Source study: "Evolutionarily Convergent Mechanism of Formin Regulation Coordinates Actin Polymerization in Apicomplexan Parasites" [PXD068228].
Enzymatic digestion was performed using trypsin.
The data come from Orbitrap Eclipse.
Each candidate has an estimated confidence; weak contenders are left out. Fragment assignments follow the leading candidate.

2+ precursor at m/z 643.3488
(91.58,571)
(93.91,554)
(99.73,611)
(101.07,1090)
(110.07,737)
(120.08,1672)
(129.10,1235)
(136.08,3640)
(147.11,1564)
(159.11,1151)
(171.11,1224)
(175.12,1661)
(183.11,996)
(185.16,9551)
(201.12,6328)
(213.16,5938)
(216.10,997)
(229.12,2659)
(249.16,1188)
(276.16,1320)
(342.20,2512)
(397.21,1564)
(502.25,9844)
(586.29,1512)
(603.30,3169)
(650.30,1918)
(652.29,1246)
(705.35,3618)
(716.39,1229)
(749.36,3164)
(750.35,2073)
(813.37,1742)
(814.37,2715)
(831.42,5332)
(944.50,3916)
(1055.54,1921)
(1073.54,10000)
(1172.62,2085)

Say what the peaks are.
[(147.11, "y1 +K"), (276.16, "y2 +E"), (502.25, "y4 +PE"), (603.30, "y5 +T"), (716.39, "y6 +L"), (831.42, "y7 +D"), (944.50, "y8 +L"), (1073.54, "y9 +E"), (1172.62, "y10 +V"), (213.16, "b2 +IV"), (342.20, "b3 +E"), (129.10, "y1-H2O"), (814.37, "y7-NH3"), (1055.54, "y9-H2O"), (185.16, "a2"), (201.12, "int(VE-CO)"), (229.12, "int(VE)")]

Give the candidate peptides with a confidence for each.
IVELDLTPEEK (confidence 99%)

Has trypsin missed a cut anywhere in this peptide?
None.

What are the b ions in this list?
b2 and b3.

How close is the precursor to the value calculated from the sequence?
Calc. m/z 643.3479, error +1.4 ppm.

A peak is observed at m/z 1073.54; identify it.
What appears at m/z 1073.54 is y9, namely the last 9 residues (ELDLTPEEK), charge 1+.